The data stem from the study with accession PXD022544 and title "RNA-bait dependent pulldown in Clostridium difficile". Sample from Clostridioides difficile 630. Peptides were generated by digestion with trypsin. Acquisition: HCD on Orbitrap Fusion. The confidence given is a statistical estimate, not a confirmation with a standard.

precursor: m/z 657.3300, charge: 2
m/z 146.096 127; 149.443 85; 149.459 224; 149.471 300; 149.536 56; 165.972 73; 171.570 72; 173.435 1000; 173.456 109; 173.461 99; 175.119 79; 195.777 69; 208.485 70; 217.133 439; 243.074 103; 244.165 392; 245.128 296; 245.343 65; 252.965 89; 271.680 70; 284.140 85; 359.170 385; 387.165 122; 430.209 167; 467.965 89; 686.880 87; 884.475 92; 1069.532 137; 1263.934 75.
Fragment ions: {"146.096": "a(1)", "217.133": "a(2)", "244.165": "y(2)", "245.128": "b(2)", "359.170": "b(3)", "430.209": "b(4)", "1069.532": "y(10)"}
Proposed sequence: (+26)-FANALGYSGYPK
Assignment confidence: 0.40
Other possibilities: none close
Precursor neutral mass: 1312.645 Da